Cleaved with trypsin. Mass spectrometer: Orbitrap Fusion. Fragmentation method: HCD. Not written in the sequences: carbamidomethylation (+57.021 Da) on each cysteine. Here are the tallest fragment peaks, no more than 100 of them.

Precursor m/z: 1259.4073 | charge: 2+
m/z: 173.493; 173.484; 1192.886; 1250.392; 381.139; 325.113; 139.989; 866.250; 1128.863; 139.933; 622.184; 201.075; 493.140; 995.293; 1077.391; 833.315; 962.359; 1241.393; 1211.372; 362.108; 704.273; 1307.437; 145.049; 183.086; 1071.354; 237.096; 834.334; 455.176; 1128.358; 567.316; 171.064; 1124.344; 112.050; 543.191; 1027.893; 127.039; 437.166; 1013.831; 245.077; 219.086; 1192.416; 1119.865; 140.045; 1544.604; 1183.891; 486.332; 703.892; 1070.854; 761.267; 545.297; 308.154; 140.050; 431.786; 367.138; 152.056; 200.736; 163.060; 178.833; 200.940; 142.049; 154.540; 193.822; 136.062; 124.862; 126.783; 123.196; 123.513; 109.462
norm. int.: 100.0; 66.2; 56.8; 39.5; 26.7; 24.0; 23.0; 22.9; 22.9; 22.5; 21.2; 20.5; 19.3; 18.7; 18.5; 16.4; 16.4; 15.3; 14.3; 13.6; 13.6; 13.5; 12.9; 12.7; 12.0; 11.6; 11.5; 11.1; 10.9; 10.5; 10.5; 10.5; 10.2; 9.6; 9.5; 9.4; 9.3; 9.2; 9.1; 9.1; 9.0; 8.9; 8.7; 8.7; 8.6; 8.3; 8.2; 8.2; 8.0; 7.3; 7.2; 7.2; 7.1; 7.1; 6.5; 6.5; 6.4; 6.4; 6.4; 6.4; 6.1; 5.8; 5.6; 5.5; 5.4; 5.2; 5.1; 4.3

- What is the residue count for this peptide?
  21 amino acid residues.

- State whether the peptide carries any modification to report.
  No, there is none to report.

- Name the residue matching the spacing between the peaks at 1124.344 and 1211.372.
  The difference is 87.028, which corresponds to serine (S), residue mass 87.032.

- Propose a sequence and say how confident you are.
  #1 KEDSDEEEDDDSEEDEEDDED	99%

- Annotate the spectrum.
  1192.886 -> b20^2, 1250.392 -> precursor-H2O^2, 866.250 -> y7, 1128.863 -> b19^2 13C, 622.184 -> y5, 493.140 -> y4, 995.293 -> y8, 1077.391 -> b9, 833.315 -> b7, 962.359 -> b8, 1211.372 -> y10, 704.273 -> b6, 1307.437 -> b11, 1071.354 -> b18^2 13C, 1128.358 -> b19^2, 1124.344 -> y9, 245.077 -> y2-H2O, 1192.416 -> b10, 1119.865 -> b19-NH3^2, 1183.891 -> b20-H2O^2, 1070.854 -> b18^2

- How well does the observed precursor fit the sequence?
  The error is +1.8 ppm relative to the theoretical m/z of 1259.4050.

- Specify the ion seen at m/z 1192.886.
  The peak at m/z 1192.886 is b20^2: the first 20 residues (KEDSDEEEDDDSEEDEEDDE), charge 2+.

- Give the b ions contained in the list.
  b6, b7, b8, b9, b10, b11, b18, b19 and b20.